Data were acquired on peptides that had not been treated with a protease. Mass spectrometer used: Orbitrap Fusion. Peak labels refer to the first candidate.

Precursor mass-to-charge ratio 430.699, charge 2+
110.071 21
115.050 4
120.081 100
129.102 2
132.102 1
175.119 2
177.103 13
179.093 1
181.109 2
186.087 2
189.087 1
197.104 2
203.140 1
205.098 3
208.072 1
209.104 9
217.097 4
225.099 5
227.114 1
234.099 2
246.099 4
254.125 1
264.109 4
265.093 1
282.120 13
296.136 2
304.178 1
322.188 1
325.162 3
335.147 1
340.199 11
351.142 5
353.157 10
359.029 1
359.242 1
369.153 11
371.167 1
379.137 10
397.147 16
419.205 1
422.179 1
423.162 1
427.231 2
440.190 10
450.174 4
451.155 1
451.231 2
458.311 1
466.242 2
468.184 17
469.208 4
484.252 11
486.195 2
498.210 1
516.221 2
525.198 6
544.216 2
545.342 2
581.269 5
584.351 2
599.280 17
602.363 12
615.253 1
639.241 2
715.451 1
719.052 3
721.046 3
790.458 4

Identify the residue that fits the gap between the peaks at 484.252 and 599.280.
The step is 115.028; aspartate (D) has residue mass 115.027 and matches it.

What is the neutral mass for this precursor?
It comes to 859.383 Da, via (m/z − 1.00728) × 2.

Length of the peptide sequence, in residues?
A total of 9 residues.

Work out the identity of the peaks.
- 110.071: immonium H
- 115.050: b2
- 120.081: immonium F
- 132.102: y1
- 177.103: GF-CO internal
- 181.109: HA-CO internal
- 197.104: SH-CO internal
- 203.140: y2
- 205.098: GF internal
- 209.104: HA internal
- 225.099: SH internal
- 264.109: GSH-H2O internal
- 282.120: GSH internal
- 296.136: SHA internal
- 322.188: y3-H2O
- 340.199: y3
- 353.157: GSHA internal
- 397.147: DGSH internal
- 427.231: y4
- 466.242: y5-H2O
- 484.252: y5
- 581.269: y6-H2O
- 599.280: y6

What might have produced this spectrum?
GGFDGSHAI (99%)

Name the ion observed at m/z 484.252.
m/z 484.252 is y5: the last 5 residues (GSHAI), charge 1+.

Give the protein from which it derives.
Influenza virus NS1A-binding protein (IVNS1ABP, Q9Y6Y0), residues 565 to 573.

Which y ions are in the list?
y1, y2, y3, y4, y5 and y6.

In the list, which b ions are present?
b2.